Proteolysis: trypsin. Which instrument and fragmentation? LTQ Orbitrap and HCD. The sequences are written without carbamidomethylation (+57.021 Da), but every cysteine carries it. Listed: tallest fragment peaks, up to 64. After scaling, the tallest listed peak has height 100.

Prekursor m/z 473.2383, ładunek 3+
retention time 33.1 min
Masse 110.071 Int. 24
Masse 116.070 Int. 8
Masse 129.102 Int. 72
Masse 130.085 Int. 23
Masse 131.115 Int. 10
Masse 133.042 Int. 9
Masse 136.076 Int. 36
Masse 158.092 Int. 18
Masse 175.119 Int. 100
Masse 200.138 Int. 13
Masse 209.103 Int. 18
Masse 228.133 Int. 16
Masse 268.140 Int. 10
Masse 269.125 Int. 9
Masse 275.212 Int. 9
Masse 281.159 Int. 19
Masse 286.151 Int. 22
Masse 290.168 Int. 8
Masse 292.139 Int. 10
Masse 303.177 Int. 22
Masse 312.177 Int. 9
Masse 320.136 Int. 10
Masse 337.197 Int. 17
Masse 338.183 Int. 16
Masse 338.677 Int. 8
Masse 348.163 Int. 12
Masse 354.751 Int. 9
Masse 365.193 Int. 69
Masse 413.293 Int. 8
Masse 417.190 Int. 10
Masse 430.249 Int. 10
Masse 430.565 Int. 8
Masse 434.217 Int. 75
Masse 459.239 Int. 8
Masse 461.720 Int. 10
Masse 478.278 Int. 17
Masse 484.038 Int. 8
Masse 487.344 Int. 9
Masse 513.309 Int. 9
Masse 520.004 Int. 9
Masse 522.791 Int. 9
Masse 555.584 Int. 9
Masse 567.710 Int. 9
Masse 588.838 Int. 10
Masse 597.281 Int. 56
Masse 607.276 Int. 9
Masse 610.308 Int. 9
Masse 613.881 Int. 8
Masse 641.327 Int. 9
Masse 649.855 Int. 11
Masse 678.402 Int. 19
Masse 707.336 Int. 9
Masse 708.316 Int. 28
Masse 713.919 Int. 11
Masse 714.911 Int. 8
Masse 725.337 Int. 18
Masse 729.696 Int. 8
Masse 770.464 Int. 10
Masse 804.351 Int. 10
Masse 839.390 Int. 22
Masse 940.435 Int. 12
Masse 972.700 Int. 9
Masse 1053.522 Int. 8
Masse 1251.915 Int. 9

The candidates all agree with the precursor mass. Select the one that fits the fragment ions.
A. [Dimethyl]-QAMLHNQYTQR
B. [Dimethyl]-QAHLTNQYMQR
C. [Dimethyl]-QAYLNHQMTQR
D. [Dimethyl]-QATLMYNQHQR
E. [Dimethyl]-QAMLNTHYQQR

B
Matched fragment ions of the b and y series: 3 for A, 12 for B, 4 for C, 3 for D and 3 for E.

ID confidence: 0.90
Labelled peaks:
m/z 175.119: y1 +R
m/z 303.177: y2 +Q
m/z 434.217: y3 +M
m/z 597.281: y4 +Y
m/z 725.337: y5 +Q
m/z 839.390: y6 +N
m/z 940.435: y7 +T
m/z 1053.522: y8 +L
m/z 228.133: b2 +[Dimethyl]-QA
m/z 365.193: b3 +H
m/z 478.278: b4 +L
m/z 290.168: b5++ +T
m/z 158.092: y1-NH3
m/z 286.151: y2-NH3
m/z 417.190: y3-NH3
m/z 209.103: y3-NH3++
m/z 708.316: y5-NH3
m/z 461.720: y7-H2O++
m/z 348.163: b3-NH3
m/z 281.159: b5-H2O++
m/z 338.183: b6-H2O++
m/z 338.677: b6-NH3++
m/z 129.102: a1
m/z 200.138: a2
m/z 337.197: a3
m/z 110.071: imm(H)
m/z 136.076: imm(Y)